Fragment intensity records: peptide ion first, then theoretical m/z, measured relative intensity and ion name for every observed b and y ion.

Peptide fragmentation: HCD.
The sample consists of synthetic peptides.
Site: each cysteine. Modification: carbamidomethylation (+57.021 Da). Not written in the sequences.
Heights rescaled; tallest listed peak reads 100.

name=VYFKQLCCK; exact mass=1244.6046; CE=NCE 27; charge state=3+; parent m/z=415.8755
983.480:6 [y7] 836.412:36 [y6]
708.317:57 [y5] 580.258:31 [y4]
573.775:91 [y8^2+] 492.244:100 [y7^2+]
467.174:31 [y3] 418.710:45 [y6^2+]
307.143:20 [y2] 263.139:10 [b2]
147.113:9 [y1]

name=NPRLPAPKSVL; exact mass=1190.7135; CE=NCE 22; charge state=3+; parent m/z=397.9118
711.440:9 [y7] 649.378:15 [b6]
614.387:11 [y6] 543.350:100 [y5]
539.343:46 [y10^2+] 530.817:22 [b10^2+]
481.288:47 [b4] 481.283:47 [b9^2+]
446.297:5 [y4] 368.204:11 [b3]
356.224:11 [y7^2+] 325.193:24 [b6^2+]
289.674:28 [b5^2+] 272.179:28 [y5^2+]
241.148:13 [b4^2+] 184.606:3 [b3^2+]
132.102:49 [y1]

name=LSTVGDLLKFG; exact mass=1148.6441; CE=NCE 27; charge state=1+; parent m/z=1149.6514
1074.619:100 [b10] 1036.567:3 [y10]
949.535:9 [y9] 927.551:31 [b9]
848.488:6 [y8] 799.456:41 [b8]
749.419:18 [y7] 692.398:6 [y6]
686.372:53 [b7] 577.371:20 [y5]
573.288:29 [b6] 464.287:19 [y4]
458.261:3 [b5] 401.239:4 [b4]
351.203:30 [y3] 302.171:2 [b3]
223.108:1 [y2]

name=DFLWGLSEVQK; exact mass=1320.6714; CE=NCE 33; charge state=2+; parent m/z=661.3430
1059.583:6 [y9] 946.499:36 [y8]
760.420:61 [y7] 703.398:10 [y6]
619.287:3 [b5] 590.314:20 [y5]
562.266:7 [b4] 503.282:7 [y4]
473.753:4 [y8^2+] 376.187:27 [b3]
374.240:13 [y3] 275.171:14 [y2]
263.103:100 [b2] 147.113:27 [y1]

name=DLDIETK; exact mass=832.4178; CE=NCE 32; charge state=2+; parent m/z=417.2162
718.398:2 [y6] 605.314:100 [y5]
490.287:28 [y4] 377.203:19 [y3]
359.703:1 [y6^2+] 344.145:8 [b3]
248.160:59 [y2] 229.118:38 [b2]
147.113:18 [y1]